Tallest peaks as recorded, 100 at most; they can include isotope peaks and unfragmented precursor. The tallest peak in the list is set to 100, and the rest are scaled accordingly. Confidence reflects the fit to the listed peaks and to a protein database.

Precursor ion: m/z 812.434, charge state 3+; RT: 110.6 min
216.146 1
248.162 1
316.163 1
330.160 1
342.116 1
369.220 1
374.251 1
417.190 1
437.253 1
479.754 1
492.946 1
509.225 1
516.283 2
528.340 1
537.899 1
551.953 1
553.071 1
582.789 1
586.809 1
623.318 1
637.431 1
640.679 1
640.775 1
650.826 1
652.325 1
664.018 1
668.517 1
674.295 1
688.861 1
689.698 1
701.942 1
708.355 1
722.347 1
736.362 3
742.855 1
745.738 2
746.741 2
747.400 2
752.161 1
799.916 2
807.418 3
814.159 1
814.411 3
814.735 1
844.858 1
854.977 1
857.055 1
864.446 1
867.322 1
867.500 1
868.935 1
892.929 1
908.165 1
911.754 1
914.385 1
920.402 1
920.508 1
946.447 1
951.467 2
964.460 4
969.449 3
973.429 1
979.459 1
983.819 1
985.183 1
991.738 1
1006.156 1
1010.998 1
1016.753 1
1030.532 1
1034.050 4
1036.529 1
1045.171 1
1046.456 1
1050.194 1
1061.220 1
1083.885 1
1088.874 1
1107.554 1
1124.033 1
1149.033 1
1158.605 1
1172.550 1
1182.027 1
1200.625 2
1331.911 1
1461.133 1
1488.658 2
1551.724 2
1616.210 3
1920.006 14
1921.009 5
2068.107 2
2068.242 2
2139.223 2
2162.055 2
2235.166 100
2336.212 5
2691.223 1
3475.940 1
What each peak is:
  2235.166 y20+
  1920.006 y17+
  2336.212 y21+
  1921.009 y17+ iso1
  1034.050 y18++
  964.460 y9+
  2068.107 b19-NH3+
  516.283 b5+
  854.977 y15++
  316.163 int(PAF)
  946.447 y9-H2O+
Best candidate: VTPAFPNLQYVLKPSSENVGFK (prob. 90%)
Molecular formula: C114H175N27O32; Intensity explained: 58%; Bonds covered: 6 of 21; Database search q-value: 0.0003; From protein: Protocadherin Fat 2 (FAT2, Q9NYQ8); Residues: 386-407; Protein's organism: Homo sapiens

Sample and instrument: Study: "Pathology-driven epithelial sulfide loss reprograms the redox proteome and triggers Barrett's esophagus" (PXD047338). Sample from Homo sapiens. Conditions of this sample: material: esophageal biopsy. Proteins were proteolysed with trypsin. Recorded on timsTOF Pro 2.